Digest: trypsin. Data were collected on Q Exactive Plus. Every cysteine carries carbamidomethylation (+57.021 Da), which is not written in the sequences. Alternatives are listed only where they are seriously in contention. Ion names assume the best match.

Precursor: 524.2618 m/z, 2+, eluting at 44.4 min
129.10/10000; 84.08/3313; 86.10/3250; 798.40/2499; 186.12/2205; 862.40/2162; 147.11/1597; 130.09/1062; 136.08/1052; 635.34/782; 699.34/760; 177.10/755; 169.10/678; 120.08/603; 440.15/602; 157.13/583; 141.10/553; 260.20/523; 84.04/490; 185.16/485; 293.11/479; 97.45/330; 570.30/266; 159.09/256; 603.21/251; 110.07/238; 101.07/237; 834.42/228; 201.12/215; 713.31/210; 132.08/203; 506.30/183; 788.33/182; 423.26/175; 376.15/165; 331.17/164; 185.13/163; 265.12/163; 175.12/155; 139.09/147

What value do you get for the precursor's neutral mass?
1046.509 Da; that is (m/z − 1.00728) times 2.

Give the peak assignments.
84.04 is immonium E-H2O, 84.08 is immonium K-NH3, 86.10 is immonium L/I, 129.10 is y1-H2O, 130.09 is y1-NH3, 136.08 is immonium Y, 147.11 is y1, 169.10 is b2-NH3, 186.12 is b2, 260.20 is y2, 331.17 is b3-H2O, 423.26 is y3, 440.15 is internal-YEM[+15.9949], 506.30 is y4-CH4SO, 570.30 is y4, 603.21 is internal-YEM[+15.9949]Y, 635.34 is y5-CH4SO, 699.34 is y5, 788.33 is b6, 798.40 is y6-CH4SO, 862.40 is y6

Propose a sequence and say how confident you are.
GKYEM[+15.9949]YLK
Estimated confidence: 99%

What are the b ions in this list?
b2 and b6.

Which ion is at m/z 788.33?
m/z 788.33 corresponds to b6, i.e. the first 6 residues (GKYEMY), charge 1+.

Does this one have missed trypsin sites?
1 left uncut: after K2.